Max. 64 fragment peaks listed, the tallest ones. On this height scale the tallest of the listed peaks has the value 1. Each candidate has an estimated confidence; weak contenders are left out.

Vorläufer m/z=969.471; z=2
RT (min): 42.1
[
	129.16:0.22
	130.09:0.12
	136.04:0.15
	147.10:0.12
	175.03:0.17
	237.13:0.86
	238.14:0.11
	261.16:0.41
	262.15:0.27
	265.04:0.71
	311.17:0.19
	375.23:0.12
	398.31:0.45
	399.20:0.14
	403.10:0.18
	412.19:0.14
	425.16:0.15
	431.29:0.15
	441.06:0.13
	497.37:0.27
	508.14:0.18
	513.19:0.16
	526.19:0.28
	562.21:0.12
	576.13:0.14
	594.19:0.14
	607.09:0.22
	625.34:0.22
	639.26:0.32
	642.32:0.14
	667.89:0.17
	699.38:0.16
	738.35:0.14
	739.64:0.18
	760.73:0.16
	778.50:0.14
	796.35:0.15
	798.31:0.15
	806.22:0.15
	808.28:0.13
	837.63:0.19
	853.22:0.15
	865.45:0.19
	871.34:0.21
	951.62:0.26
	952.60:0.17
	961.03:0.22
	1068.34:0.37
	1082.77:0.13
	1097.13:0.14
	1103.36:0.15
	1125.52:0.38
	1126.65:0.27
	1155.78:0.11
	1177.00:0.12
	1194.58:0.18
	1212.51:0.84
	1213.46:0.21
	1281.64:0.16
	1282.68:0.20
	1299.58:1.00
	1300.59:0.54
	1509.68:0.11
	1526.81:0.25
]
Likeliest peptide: TYFNLSSGSQDIQVHGGK
Probability: 0.70
Other possibilities: TYFNLSSGSQDLQVHGGK (0.30)
The sequence fits with Ile and with Leu.
Peak assignments under the best match: y1-H2O 129.16 | imm(Y) 136.04 | y1 147.10 | a2 237.13 | y3 261.16 | b2 265.04 | y4 398.31 | y4 isotope 399.20 | b3 412.19 | y5 497.37 | b4-H2O 508.14 | b4 526.19 | y6 625.34 | b5 639.26 | y7 738.35 | b7-NH3 796.35 | y16^2 837.63 | b8-NH3 or y8 853.22 | y10 1068.34 | y11 1125.52 | y11 isotope 1126.65 | y12-H2O 1194.58 | y12 1212.51 | y12 isotope 1213.46 | y13 1299.58 | y13 isotope 1300.59 | y15-NH3 1509.68 | y15 1526.81

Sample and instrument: The analysed material came from Xenopus laevis. Recorded for this sample: material: egg extract; extract: biotinylated H3.3 N-terminal tail peptide pull-down, streptavidin beads. Proteins were proteolysed with trypsin. Instrument used: Orbitrap Fusion. Fragmentation used: HCD. Fragment tolerance: 0.5 m/z.